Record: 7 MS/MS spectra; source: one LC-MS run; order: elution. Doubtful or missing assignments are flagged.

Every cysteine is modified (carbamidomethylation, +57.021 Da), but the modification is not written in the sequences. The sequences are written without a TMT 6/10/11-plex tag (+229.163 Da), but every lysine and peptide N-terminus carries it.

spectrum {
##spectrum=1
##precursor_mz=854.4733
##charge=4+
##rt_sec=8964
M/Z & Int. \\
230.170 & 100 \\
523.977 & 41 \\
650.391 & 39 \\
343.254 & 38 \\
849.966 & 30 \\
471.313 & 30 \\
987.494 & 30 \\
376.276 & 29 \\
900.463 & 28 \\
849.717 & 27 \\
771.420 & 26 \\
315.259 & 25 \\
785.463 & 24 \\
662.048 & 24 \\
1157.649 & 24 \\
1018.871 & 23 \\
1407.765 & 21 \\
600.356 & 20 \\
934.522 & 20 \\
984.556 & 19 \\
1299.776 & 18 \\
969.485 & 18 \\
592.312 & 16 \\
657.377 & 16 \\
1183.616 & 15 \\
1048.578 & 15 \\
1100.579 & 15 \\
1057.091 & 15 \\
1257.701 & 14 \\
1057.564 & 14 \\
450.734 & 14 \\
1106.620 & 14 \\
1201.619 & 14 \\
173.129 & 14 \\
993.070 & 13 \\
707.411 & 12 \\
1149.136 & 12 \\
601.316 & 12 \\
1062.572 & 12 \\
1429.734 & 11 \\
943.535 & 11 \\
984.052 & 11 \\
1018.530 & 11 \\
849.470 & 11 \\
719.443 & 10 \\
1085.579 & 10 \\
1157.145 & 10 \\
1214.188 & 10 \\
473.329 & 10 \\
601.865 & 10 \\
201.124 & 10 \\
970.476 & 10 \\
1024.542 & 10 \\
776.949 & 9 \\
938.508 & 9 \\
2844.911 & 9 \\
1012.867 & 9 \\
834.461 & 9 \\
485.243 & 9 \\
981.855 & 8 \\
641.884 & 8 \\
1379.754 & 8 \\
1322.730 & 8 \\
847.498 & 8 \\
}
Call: LQEGNESLTVEVSIDRNPPQLQGFRK at M+2 (confidence 0.98)
Formula: C143[13C]8H248N40[15N]2O47; Calculated monoisotopic mass: 3411.8516 Da
Assigned peaks: y1 at 376.276 | y8^2 at 601.865 | y9 at 1299.776 | y9^2 at 650.391 | y10^2 at 707.411 | y11^2 at 785.463 | y11^3 at 523.977 | y15^3 at 662.048 | y16^2 at 1057.091 | y17^2 at 1106.620 | y18^2 at 1157.145 | y23^3 at 938.508 | b1 at 343.254 | b2 at 471.313 | b3 at 600.356 | b4 at 657.377 | b5 at 771.420 | b6 at 900.463 | b7 at 987.494 | b8 at 1100.579 | b9 at 1201.619 | b11 at 1429.734 | y4-NH3 at 719.443 | y5-NH3 at 847.498 | y11-NH3^2 at 776.949 | y12-NH3^2 at 834.461 | y14-NH3^2 at 934.522 | y15-NH3^2 at 984.052 | y16-NH3^2 at 1048.578 | b7-H2O at 969.485 | b7-NH3 at 970.476 | b9-H2O at 1183.616 | a1 at 315.259 | precursor-H2O^4 at 849.470 | precursor-NH3^4 at 849.717 | SL-CO internal at 173.129 | SL internal at 201.124 | intact tag at 230.170 | precursor-NH3^4+i at 849.966 | y15-NH3^2+i at 984.556 | y18^2+i at 1157.649

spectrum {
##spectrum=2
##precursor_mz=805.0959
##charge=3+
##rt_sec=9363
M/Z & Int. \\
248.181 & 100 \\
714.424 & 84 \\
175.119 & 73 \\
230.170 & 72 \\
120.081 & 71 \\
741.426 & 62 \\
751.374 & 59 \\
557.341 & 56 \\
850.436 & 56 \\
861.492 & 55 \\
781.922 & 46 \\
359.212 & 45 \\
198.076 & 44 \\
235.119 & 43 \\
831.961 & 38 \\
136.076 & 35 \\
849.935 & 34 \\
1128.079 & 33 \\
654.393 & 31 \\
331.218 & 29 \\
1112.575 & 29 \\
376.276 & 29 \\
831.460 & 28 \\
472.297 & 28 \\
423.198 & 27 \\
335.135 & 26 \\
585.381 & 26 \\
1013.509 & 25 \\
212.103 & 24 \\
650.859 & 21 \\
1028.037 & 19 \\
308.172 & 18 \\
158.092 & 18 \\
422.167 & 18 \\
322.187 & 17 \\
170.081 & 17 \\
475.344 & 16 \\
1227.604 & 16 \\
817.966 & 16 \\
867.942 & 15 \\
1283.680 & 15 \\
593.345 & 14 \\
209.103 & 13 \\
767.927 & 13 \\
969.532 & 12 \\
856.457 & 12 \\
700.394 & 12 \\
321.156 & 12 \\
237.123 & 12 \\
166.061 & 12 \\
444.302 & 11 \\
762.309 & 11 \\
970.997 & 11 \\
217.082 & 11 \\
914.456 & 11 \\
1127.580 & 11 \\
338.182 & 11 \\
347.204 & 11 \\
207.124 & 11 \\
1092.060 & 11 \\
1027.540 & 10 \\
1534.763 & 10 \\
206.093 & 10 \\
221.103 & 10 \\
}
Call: EILEFPARDVYVPNTTYR at M+1 (confidence 0.99)
Formula: C108[13C]4H171N26[15N]O32; Calculated monoisotopic mass: 2411.2688 Da
Assigned peaks: y1 at 175.119 | y2 at 338.182 | y6 at 751.374 | y7 at 850.436 | y8 at 1013.509 | y9 at 1112.575 | y10 at 1227.604 | y14^2 at 849.935 | y15^2 at 914.456 | y16^2 at 970.997 | y17^2 at 1027.540 | b1 at 359.212 | b2 at 472.297 | b3 at 585.381 | b4 at 714.424 | b5 at 861.492 | b8^2 at 593.345 | b9^2 at 650.859 | b10^2 at 700.394 | b11^2 at 781.922 | b12^2 at 831.460 | y1-NH3 at 158.092 | y2-NH3 at 321.156 | y13-NH3 at 1534.763 | b9-NH3 at 1283.680 | a1 at 331.218 | a2 at 444.302 | PN internal at 212.103 | imm F at 120.081 | imm Y at 136.076 | intact tag at 230.170 | b12^2+i at 831.961 | y17^2+i at 1028.037

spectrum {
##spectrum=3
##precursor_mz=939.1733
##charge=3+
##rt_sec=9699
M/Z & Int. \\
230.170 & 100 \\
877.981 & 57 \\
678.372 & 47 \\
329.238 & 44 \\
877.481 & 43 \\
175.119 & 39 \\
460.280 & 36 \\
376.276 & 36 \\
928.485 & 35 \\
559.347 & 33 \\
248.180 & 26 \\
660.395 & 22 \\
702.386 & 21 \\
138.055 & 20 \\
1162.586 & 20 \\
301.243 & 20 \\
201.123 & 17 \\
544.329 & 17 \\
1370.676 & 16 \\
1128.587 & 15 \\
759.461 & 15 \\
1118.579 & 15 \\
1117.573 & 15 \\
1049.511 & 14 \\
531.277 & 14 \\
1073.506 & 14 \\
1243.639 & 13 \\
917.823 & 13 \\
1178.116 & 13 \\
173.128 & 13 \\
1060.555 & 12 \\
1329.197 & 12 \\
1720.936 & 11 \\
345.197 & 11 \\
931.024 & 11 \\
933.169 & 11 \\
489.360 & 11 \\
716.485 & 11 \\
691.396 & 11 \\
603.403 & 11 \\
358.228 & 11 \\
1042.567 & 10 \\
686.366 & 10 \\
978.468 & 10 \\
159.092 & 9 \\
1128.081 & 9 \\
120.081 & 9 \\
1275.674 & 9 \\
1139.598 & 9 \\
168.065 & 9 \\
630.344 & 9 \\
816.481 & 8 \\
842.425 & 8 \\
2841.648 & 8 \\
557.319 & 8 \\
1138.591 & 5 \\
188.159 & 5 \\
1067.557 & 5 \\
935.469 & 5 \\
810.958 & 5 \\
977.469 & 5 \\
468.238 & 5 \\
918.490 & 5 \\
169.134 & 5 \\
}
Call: VMVTVGEDGLLDTVARPESLQQAR at M+2 (confidence 0.99)
Formula: C117[13C]4H206N33[15N]O40S; Calculated monoisotopic mass: 2812.4956 Da
Assigned peaks: y1 at 175.119 | y6 at 702.386 | y8 at 928.485 | y12^2 at 678.372 | y16^2 at 877.481 | y21^2 at 1128.081 | b1 at 329.238 | b2 at 460.280 | b3 at 559.347 | b4 at 660.395 | b5 at 759.461 | b6 at 816.481 | b8 at 1060.555 | b9 at 1117.573 | y9-NH3 at 1067.557 | y10-NH3 at 1138.591 | b22-H2O^2 at 1275.674 | a1 at 301.243 | intact tag at 230.170 | y16^2+i at 877.981 | b9+i at 1118.579 | y21^2+i at 1128.587 | y10-NH3+i at 1139.598

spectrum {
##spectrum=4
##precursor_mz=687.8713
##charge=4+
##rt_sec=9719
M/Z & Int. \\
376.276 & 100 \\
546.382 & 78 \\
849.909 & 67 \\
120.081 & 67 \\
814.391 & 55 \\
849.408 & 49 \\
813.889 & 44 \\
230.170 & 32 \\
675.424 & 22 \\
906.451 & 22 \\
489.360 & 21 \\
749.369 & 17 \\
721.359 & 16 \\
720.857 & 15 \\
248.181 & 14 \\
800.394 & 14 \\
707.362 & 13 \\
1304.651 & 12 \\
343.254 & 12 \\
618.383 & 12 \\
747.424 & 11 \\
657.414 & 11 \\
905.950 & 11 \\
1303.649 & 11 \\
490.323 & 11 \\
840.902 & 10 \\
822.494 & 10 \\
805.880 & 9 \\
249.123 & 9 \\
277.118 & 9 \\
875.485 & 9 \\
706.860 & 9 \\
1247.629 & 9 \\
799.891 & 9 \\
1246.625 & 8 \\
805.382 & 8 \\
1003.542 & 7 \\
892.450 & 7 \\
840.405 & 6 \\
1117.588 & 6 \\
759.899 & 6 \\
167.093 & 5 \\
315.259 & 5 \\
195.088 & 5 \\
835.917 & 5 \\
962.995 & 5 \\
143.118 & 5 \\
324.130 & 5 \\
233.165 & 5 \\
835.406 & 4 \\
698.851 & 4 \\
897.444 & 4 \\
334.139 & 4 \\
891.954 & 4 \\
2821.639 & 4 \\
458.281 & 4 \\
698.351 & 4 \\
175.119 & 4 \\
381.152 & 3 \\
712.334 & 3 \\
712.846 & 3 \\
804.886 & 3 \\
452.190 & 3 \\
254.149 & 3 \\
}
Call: LFQEQQNEGHGEALLFEGIK at M+3 (confidence 0.99)
Formula: C118[13C]8H195N29[15N]2O37; Calculated monoisotopic mass: 2744.4539 Da
Assigned peaks: y1 at 376.276 | y2 at 489.360 | y3 at 546.382 | y4 at 675.424 | y5 at 822.494 | b1 at 343.254 | b2 at 490.323 | b3 at 618.383 | b4 at 747.424 | b5 at 875.485 | b6 at 1003.542 | b7 at 1117.588 | b8 at 1246.625 | b9 at 1303.649 | b10^2 at 720.857 | b11^2 at 749.369 | b12^2 at 813.889 | b13^2 at 849.408 | b14^2 at 905.950 | y4-H2O at 657.414 | b12-H2O^2 at 804.886 | b12-NH3^2 at 805.382 | b13-H2O^2 at 840.405 | b13-NH3^2 at 840.902 | b14-NH3^2 at 897.444 | a1 at 315.259 | GH-CO internal at 167.093 | GH internal at 195.088 | FE-CO internal at 249.123 | FE internal at 277.118 | EGH internal at 324.130 | FEG internal at 334.139 | EGHG internal at 381.152 | imm F at 120.081 | intact tag at 230.170 | b10^2+i at 721.359 | b12-NH3^2+i at 805.880 | b12^2+i at 814.391 | b13^2+i at 849.909 | b14^2+i at 906.451 | b8+i at 1247.629 | b9+i at 1304.651

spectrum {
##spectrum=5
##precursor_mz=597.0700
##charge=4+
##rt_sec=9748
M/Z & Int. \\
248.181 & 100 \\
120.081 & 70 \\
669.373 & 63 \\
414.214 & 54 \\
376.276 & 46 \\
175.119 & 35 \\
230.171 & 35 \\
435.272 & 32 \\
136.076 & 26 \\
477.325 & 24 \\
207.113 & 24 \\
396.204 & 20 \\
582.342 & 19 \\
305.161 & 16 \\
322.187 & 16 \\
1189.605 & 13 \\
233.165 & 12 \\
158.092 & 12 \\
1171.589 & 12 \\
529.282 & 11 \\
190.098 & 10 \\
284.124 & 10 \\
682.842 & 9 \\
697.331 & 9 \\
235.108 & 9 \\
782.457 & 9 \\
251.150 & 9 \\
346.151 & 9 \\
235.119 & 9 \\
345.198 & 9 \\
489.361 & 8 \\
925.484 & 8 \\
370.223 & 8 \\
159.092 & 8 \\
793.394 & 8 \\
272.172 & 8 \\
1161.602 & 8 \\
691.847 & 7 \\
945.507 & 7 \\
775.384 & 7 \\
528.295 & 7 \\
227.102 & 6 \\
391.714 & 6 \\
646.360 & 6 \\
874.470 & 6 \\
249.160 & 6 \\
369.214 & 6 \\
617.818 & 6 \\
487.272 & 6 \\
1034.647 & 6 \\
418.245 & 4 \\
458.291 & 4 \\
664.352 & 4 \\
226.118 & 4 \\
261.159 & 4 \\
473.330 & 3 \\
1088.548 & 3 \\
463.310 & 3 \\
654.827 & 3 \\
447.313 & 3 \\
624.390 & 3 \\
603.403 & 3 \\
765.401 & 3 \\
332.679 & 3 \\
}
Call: YLHPEGLPSDYTISFLFR at M+1 (confidence 0.90)
Formula: C111[13C]4H167N24[15N]O30; Calculated monoisotopic mass: 2383.2415 Da
Assigned peaks: y1 at 175.119 | y2 at 322.187 | y3 at 435.272 | y4 at 582.342 | y5 at 669.373 | y6 at 782.457 | y9 at 1161.602 | y1-NH3 at 158.092 | y2-NH3 at 305.161 | y3-NH3 at 418.245 | PEG internal at 284.124 | imm F at 120.081 | imm Y at 136.076 | intact tag at 230.171

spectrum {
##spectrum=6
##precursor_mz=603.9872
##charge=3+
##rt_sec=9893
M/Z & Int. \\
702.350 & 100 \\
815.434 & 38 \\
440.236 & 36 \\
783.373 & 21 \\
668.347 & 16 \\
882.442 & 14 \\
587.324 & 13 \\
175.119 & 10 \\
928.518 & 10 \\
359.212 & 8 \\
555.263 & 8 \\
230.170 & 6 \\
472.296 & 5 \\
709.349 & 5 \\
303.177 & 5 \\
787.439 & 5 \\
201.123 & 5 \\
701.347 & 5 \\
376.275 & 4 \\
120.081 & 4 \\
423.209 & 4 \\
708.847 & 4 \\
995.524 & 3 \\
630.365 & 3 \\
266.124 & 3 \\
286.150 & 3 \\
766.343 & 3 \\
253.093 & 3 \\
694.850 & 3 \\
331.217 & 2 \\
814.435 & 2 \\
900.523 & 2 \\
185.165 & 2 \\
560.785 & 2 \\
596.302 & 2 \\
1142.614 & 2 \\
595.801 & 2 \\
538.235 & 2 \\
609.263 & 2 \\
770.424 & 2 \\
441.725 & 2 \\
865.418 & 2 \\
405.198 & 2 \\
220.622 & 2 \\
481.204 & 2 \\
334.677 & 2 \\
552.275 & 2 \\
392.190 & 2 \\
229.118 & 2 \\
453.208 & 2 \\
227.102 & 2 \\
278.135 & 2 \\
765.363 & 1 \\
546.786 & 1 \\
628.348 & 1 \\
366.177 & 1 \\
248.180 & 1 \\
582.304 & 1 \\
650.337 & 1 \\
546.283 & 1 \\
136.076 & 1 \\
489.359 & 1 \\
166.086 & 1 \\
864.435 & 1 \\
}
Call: ELDDLLVDLDHQR (confidence 0.99)
Formula: C75[13C]4H129N20[15N]O27; Calculated monoisotopic mass: 1808.9471 Da
Assigned peaks: y1 at 175.119 | y2 at 303.177 | y3 at 440.236 | y3^2 at 220.622 | y4 at 555.263 | y4^2 at 278.135 | y5 at 668.347 | y5^2 at 334.677 | y6 at 783.373 | y6^2 at 392.190 | y7 at 882.442 | y7^2 at 441.725 | y8 at 995.524 | b1 at 359.212 | b2 at 472.296 | b3 at 587.324 | b4 at 702.350 | b5 at 815.434 | b6 at 928.518 | b8 at 1142.614 | y2-NH3 at 286.150 | y3-NH3 at 423.209 | y4-NH3 at 538.235 | y5-H2O at 650.337 | y6-H2O at 765.363 | y6-NH3 at 766.343 | y7-H2O at 864.435 | y7-NH3 at 865.418 | a1 at 331.217 | a5 at 787.439 | a6 at 900.523 | LD-CO internal at 201.123 | LD internal at 229.118 | DH internal at 253.093 | HQ internal at 266.124 | LDH internal at 366.177 | DLDH internal at 481.204 | intact tag at 230.170

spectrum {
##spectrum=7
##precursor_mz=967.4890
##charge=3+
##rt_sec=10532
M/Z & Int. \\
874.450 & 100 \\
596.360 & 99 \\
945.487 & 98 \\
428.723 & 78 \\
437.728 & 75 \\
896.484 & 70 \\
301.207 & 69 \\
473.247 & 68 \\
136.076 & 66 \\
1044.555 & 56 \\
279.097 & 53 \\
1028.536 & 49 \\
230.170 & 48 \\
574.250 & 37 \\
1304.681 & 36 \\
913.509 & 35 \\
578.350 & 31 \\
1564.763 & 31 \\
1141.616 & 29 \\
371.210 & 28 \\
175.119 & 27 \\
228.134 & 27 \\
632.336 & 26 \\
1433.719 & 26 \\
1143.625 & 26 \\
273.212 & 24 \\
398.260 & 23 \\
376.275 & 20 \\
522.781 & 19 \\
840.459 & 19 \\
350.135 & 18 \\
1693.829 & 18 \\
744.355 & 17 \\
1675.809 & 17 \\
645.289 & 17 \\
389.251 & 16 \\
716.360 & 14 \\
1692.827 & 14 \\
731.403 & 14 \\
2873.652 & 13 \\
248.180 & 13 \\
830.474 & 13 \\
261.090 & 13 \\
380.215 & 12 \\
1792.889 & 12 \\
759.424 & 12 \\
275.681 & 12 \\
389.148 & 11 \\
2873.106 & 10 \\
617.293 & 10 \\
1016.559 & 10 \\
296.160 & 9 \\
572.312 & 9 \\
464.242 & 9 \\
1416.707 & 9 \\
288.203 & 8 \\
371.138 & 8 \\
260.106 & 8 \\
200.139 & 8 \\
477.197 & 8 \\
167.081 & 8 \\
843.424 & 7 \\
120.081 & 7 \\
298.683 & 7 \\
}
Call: APPTYDAVVQMEYLDM(+15.99)VVNETLR at M+1 (confidence 0.55); else APPTYDAVVQM(+15.99)EYLDMVVNETLR at M+1 (confidence 0.45)
These differ only in where the modification sits.
Assigned peaks for the first candidate: y1 at 175.119 | y2 at 288.203 | y3 at 389.251 | y5 at 632.336 | y6 at 731.403 | y7 at 830.474 | b1 at 301.207 | b2 at 398.260 | b4 at 596.360 | b5 at 759.424 | b6 at 874.450 | b7 at 945.487 | b8 at 1044.555 | b9 at 1143.625 | y8-CH4SO at 913.509 | y9-CH4SO at 1028.536 | y10-CH4SO at 1141.616 | y11-CH4SO at 1304.681 | y12-CH4SO at 1433.719 | y13-CH4SO at 1564.763 | y14-CH4SO at 1692.827 | b4-H2O at 578.350 | a1 at 273.212 | a8 at 1016.559 | PPT internal at 296.160 | YDA internal at 350.135 | QME-H2O internal at 371.138 | QME internal at 389.148 | PTYD internal at 477.197 | PPTYD internal at 574.250 | PPTYDA internal at 645.289 | imm Y at 136.076 | intact tag at 230.170 | y14-CH4SO+i at 1693.829

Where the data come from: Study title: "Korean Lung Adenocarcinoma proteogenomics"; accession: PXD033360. Organism of origin: Homo sapiens. Proteogenomic study of lung adenocarcinoma in never-smokers lacking EGFR and ALK alterations, integrating genome, transcriptome and TMT-based proteome and phosphoproteome of tumors and adjacent normal tissue. Tumors were classified into proliferation, immune, angiogenesis and metabolism subgroups with distinct outcomes. Each run is one high-pH fraction of a TMT 10-plex set mixing several patients' samples. The sample: material: lung tissue; clinical group: never-smoker lung adenocarcinoma without EGFR or ALK alteration; extract: tryptic peptides, high-pH reversed-phase fraction, global proteome; fraction: 18. Proteins were proteolysed with trypsin. The measurements used Q Exactive as the mass spectrometer and HCD for fragmentation.